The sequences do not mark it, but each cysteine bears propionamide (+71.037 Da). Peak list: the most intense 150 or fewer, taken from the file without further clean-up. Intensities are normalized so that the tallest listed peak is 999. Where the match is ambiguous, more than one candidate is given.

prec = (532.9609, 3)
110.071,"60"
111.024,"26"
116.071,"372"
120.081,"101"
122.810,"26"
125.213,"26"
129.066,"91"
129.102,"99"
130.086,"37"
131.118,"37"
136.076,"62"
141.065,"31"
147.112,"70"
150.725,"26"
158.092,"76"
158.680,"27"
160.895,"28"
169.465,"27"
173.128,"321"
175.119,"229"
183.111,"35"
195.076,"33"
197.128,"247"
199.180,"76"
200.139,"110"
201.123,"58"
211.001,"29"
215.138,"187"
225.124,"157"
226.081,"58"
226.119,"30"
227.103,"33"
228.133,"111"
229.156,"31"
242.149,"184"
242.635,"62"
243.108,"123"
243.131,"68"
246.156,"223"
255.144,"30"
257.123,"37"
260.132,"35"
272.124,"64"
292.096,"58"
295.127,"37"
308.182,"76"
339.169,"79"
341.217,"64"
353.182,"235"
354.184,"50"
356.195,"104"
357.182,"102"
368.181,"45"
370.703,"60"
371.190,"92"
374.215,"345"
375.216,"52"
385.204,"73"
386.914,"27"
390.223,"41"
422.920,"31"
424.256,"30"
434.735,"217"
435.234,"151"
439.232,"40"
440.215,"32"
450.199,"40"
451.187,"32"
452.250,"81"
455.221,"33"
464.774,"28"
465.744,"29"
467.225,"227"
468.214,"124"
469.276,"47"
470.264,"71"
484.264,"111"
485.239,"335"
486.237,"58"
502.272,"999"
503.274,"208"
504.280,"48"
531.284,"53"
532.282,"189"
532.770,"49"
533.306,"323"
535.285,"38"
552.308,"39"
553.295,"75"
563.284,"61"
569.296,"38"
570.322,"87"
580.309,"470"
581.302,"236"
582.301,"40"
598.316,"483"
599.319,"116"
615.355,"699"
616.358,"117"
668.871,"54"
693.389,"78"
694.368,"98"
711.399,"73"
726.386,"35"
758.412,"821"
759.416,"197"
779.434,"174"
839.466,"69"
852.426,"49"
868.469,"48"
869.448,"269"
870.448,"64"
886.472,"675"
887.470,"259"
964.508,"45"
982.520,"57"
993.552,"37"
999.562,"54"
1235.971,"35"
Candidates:
- ELQNLIQE[+14.0157]LQQAR [90%]
Formula: C68H117N21O23; Precursor error: -1.4 ppm; Intensity explained: 70%; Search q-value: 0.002; Organism: Bos taurus
Ions assigned: 502.272 y4, 758.412 y6, 615.355 y5, 886.472 y7, 598.316 b5, 580.309 b5-H2O, 374.215 y3, 485.239 b4, 869.448 y7-NH3, 887.470 y7 isotope, 353.182 b3-H2O, 175.119 y1, 467.225 b4-H2O, 246.156 y2, 434.735 y7-H2O++, 503.274 y4 isotope, 759.416 y6 isotope, 215.138 a2, 242.149 internal-LQ, 225.124 b2-H2O, 435.234 y7-H2O++ isotope, 468.214 b4-NH3, 243.108 internal-QN, 616.358 y5 isotope, 599.319 b5 isotope, 228.133 internal-NL, 484.264 y4-H2O, 200.139 internal-NL-CO, 356.195 internal-LQN, 357.182 y3-NH3, 694.368 b6-NH3, 371.190 b3, 570.322 a5, 452.250 y11+++, 693.389 b6-H2O, 158.092 y1-NH3, 308.182 y5++, 385.204 internal-IQE[+14.0157], 711.399 b6, 839.466 b7, 243.131 b2, 341.217 internal-NLI, 870.448 y7-NH3 isotope, 272.124 internal-QE[+14.0157], 370.703 y6-H2O++, 982.520 b8, 999.562 y8, 668.871 y11-H2O++, 375.216 y3 isotope, 354.184 b3-H2O isotope, 504.280 y4 2nd isotope, 868.469 y7-H2O, 469.276 internal-LQNL, 964.508 b8-H2O, 257.123 internal-QQ

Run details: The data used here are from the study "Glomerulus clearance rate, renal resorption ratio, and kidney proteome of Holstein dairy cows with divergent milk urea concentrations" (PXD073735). The material is from Bos taurus. Conditions of this sample: strain: German Holstein; material: kidney cortex and medulla; medium: total mixed ration, 15% crude protein. For digestion, trypsin was used. Acquisition instrument: Q Exactive HF.